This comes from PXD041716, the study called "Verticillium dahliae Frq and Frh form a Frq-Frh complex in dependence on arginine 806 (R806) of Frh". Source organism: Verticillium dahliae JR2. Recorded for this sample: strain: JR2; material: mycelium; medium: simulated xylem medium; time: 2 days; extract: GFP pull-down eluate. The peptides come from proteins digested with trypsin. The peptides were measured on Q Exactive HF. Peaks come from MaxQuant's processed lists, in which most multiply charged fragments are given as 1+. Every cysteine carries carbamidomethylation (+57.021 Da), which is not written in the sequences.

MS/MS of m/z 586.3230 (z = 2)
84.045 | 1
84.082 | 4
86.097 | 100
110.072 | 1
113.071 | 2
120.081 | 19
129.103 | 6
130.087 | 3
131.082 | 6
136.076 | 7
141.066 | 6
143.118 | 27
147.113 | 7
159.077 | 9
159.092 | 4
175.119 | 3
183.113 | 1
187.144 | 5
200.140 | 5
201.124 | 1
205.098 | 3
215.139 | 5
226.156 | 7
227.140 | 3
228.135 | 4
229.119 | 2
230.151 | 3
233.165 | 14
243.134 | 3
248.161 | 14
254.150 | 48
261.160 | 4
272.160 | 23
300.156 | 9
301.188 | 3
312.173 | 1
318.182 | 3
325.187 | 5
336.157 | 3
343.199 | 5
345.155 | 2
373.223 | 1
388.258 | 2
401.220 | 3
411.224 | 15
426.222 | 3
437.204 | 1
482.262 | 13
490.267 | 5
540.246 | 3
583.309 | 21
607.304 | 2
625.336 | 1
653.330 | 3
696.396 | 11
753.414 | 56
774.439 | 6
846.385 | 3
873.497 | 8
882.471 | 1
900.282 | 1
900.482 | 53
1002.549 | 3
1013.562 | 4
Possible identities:
#1 GTIFGITAYTK	99%
Mods: none
Theoretical neutral mass: 1170.6285 Da
Explained intensity: 79%
Protein match: glycerol kinase (BJF96_g3892, A0A2J8C735)
Protein positions: 374-384
Taxon: Verticillium dahliae
Fragment annotation: imm. K-NH3 at 84.082; imm. L/I at 86.097; imm. F at 120.081; y1-H2O at 129.103; y1-NH3 at 130.087; a2 at 131.082; imm. Y at 136.076; b2-H2O at 141.066; y1 at 147.113; b2 at 159.077; int TI-CO at 187.144; int FG at 205.098; int TI at 215.139; y2-H2O at 230.151; int IF-CO at 233.165; y2 at 248.161; b3-H2O at 254.150; int IF at 261.160; b3 at 272.160; int IFG at 318.182; int TAY at 336.157; int GITA at 343.199; b4-H2O at 401.220; y3 at 411.224; int TAYT at 437.204; y4 at 482.262; y5 at 583.309; y6 at 696.396; y7 at 753.414; y8-H2O at 882.471; y8 at 900.482; y9 at 1013.562